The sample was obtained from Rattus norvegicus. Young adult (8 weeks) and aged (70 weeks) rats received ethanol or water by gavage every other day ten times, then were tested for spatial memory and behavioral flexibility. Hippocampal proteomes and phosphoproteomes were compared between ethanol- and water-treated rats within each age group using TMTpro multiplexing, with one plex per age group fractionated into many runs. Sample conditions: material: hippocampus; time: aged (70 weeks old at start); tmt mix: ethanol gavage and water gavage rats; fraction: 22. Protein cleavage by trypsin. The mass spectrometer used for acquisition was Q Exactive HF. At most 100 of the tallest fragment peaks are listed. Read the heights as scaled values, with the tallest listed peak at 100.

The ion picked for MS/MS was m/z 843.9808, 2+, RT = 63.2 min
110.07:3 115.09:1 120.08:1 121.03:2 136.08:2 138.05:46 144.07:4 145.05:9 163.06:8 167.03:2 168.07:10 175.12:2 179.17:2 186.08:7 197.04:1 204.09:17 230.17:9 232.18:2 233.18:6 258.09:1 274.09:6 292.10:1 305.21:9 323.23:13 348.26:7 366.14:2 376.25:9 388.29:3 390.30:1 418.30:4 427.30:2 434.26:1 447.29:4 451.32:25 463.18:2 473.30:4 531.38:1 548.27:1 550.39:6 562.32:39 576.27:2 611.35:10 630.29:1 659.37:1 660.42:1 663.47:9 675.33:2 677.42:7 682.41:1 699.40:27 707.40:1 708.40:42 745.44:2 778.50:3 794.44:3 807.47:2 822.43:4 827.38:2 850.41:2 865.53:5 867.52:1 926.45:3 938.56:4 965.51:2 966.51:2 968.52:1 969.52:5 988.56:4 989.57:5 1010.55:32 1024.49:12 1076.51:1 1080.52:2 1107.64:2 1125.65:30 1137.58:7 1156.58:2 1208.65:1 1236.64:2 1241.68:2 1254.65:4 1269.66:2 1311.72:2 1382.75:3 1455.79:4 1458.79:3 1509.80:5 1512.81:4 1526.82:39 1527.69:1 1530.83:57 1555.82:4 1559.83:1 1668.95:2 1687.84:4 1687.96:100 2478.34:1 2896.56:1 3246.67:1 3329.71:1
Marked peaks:
451.32 → y(1) +K[+304.2071]
550.39 → y(2) +V
663.47 → y(3) +L
778.50 → y(4) +D
865.53 → y(5) +S
1125.65 → y(7) +PY
1311.72 → y(9) +AD
376.25 → b(1) +[+304.2071]-A
447.29 → b(2) +A
562.32 → b(3) +D
659.37 → b(4) +P
822.43 → b(5) +Y
1024.49 → b(7) +SD
1137.58 → b(8) +L
1236.64 → b(9) +V
1107.64 → y(7)-H2O
348.26 → a(1)
794.44 → a(5)
1208.65 → a(9)
463.18 → DPYS internal
576.27 → PYSDL internal
675.33 → PYSDLV internal
136.08 → imm(Y)
305.21 → intact tag
Top candidate: [+304.2071]-AADPYSDLVK[+304.2071], probability 99%
Molecular formula: C64[13C]14H125N13[15N]4O23
Explained intensity: 25%
Backbone bonds with an ion: 9 of 9
Protein: Metal transporter (Cnnm1, A0A8I6G7K3)
Neutral mass: 1685.947 Da
Residues the ladder does not order: none